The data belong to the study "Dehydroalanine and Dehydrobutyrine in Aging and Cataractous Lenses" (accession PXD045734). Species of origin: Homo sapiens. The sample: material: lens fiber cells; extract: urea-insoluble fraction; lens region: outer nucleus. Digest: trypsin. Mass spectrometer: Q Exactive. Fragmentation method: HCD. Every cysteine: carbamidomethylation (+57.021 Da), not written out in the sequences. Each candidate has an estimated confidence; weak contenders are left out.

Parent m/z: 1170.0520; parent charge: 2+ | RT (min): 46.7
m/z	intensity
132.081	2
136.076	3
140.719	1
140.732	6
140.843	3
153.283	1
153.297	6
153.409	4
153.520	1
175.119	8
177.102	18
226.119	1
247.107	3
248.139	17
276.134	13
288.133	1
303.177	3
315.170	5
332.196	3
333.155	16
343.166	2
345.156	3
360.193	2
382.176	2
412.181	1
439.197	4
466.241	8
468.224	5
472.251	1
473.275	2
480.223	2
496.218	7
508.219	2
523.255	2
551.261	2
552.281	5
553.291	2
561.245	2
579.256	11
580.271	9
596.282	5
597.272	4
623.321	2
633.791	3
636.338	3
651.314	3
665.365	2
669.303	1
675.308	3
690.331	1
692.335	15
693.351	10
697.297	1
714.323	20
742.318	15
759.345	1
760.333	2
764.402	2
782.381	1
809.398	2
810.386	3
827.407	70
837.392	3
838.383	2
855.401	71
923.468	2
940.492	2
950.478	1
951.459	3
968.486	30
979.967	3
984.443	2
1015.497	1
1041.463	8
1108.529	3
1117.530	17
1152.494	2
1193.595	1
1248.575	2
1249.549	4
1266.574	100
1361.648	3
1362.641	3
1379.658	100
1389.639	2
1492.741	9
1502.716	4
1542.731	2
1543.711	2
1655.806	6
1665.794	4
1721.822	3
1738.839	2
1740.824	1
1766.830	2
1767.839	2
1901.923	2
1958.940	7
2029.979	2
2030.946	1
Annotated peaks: 136.076 Y immonium, 175.119 y1, 226.119 int(PQ), 276.134 int(FAG), 303.177 y2, 333.155 b3, 412.181 int(PQGE), 439.197 int(FAGY), 466.241 y3, 633.791 y10 2+, 675.308 y5-NH3, 690.331 y11 2+, 692.335 y5, 837.392 y6-H2O, 855.401 y6, 984.443 y7, 1041.463 y8, 1152.494 y9-NH3, 1249.549 y10-NH3, 1266.574 y10, 1361.648 y11-H2O, 1362.641 y11-NH3, 1379.658 y11, 1492.741 y12, 1655.806 y13
Candidate: NFAGYMYILPQGEYPEYQR
Assignment confidence: 95%
Other possibilities: -
PTMs: none
Formula: C109H151N25O31S
Bond coverage: 12 of 18
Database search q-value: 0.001
Protein match: Gamma-crystallin S (CRYGS, P22914)
Protein positions: 54-72
Peptide ends: one end was not made by the enzyme
Order not shown by the fragments: N1-A3, G4-M6, P10-Q11, P15-E16